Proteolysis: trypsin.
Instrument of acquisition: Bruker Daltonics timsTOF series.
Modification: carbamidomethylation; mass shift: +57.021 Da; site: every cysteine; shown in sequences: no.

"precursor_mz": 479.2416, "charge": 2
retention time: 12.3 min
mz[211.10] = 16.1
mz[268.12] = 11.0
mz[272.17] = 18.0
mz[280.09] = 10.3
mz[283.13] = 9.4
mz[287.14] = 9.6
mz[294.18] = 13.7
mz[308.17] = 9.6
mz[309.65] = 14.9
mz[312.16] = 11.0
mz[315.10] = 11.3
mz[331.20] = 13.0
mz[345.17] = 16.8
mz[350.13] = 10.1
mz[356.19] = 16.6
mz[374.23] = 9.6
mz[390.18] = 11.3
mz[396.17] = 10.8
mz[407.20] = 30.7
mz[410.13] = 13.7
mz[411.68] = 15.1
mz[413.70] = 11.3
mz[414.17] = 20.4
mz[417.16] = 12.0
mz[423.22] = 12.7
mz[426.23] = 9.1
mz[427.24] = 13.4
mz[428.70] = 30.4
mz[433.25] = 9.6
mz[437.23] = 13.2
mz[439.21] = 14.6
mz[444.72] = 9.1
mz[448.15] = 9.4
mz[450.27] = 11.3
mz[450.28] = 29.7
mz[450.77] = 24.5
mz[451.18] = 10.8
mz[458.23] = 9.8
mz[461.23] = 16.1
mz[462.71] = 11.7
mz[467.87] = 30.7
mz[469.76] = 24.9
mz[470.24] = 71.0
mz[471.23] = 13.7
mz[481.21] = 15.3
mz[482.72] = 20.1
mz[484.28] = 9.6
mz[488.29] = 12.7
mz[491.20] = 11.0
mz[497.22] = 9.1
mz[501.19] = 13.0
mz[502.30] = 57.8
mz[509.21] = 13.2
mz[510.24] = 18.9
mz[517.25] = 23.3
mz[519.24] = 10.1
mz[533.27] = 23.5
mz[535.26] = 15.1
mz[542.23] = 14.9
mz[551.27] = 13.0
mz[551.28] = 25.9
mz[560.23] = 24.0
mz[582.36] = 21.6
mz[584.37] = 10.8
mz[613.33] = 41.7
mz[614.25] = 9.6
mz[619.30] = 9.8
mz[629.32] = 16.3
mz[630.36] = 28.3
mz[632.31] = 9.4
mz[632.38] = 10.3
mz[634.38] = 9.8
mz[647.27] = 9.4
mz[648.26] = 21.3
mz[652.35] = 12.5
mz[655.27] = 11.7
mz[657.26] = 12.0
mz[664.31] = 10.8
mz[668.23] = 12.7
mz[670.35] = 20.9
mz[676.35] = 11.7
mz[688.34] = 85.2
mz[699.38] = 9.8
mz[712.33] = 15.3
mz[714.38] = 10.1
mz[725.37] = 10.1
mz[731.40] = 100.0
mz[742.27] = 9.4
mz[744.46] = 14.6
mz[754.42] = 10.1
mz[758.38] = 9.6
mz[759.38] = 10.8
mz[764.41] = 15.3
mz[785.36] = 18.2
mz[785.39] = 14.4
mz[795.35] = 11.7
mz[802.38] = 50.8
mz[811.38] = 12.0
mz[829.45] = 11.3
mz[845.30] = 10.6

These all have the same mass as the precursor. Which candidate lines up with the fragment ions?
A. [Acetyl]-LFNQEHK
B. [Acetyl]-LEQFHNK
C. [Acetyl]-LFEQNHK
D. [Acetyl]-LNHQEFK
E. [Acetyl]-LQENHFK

Answer: D

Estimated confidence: 85%
Fragment ions:
m/z 688.34: y5
m/z 470.24: p-H2O++
m/z 802.38: y6
m/z 407.20: b3
m/z 551.28: y4
m/z 533.27: y4-H2O
m/z 517.25: b4-H2O
m/z 785.36: y6-NH3
m/z 535.26: b4
m/z 542.23: int. HQEF
m/z 294.18: y2
m/z 509.21: int. NHQE
m/z 423.22: y3
m/z 811.38: b6
m/z 390.18: b3-NH3
m/z 664.31: b5
m/z 647.27: b5-NH3